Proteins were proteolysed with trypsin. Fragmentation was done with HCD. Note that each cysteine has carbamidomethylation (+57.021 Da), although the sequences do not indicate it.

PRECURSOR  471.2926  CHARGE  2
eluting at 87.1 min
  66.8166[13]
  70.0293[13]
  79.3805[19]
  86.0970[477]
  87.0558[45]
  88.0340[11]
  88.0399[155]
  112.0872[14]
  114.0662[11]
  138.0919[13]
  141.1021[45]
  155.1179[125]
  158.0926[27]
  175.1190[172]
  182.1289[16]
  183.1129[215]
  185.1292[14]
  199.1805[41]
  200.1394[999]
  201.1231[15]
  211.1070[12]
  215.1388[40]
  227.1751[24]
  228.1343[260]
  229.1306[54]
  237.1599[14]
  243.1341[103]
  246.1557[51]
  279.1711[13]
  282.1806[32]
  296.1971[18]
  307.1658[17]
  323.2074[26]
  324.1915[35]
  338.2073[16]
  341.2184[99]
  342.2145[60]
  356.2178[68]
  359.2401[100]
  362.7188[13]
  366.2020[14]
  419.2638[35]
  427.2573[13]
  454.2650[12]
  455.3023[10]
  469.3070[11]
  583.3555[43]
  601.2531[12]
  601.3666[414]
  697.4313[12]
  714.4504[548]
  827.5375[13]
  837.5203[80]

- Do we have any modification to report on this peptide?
  Nope.

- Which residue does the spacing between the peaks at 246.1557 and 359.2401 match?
  Gap: 113.0844 | Match: leucine or isoleucine (L/I) | Residue mass: 113.0841

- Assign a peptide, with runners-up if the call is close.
  NLLEILAR [99%]

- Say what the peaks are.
  86.0970 Imm-L/I, 87.0558 a1, 112.0872 Imm-R-NH3, 158.0926 y1-NH3, 175.1190 y1, 185.1292 int. LA, 199.1805 int. LL-CO, 200.1394 a2, 211.1070 b2-NH3, 215.1388 int. LE-CO, 227.1751 int. LL, 228.1343 b2, 229.1306 y2-NH3, 243.1341 int. LE, 246.1557 y2, 323.2074 b3-H2O, 324.1915 b3-NH3, 338.2073 int. LLE-H2O, 341.2184 b3, 342.2145 y3-NH3, 356.2178 int. LLE, 359.2401 y3, 427.2573 int. EILA, 455.3023 y4-NH3, 601.3666 y5, 697.4313 y6-NH3, 714.4504 y6, 827.5375 y7

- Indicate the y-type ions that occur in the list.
  y1, y2, y3, y5, y6 and y7.

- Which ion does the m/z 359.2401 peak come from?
  m/z 359.2401 is labelled y3, which refers to the last 3 residues (LAR), charge 1+.